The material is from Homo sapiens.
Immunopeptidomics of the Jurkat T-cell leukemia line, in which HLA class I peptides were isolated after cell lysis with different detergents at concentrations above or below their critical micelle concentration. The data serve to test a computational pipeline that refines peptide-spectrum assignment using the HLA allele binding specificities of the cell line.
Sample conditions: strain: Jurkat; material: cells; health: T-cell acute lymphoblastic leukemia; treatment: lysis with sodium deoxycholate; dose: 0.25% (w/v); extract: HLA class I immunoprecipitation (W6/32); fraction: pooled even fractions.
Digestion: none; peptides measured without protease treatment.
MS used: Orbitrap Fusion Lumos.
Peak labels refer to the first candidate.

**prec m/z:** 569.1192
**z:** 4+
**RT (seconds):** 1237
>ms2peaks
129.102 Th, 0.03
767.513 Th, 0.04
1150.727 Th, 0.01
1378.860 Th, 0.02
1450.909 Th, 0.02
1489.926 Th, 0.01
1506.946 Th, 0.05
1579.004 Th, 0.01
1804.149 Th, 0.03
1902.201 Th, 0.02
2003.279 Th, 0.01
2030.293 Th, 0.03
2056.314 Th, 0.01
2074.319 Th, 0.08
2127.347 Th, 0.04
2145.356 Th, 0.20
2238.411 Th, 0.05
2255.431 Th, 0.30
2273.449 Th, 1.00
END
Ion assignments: 767.513: y7 | 1150.727: y11 | 1450.909: y14 +ATK | 1579.004: y15 +K | 1804.149: y17 +PK | 2003.279: y19 +AK | 2074.319: y20 +A | 2145.356: y21 +A | 1378.860: b14 | 1506.946: b15 +K | 1902.201: b19 | 2030.293: b20 +K | 2127.347: b21 +P | 129.102: y1-H2O | 2056.314: y20-H2O | 1489.926: b15-NH3 | 2273.449: precursor
Sequences that fit: {"KAAAKPKKATKSPAKPKAVKPK": 0.99}
Modified residues: none
Theoretical neutral mass: 2272.4471 Da
Mass error: +0.3 ppm
Share of listed intensity explained: 82%
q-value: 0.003
From protein: Histone H1.5 (H1-5, P16401)
Position in protein: 178-199
Neutral mass: 2272.448 Da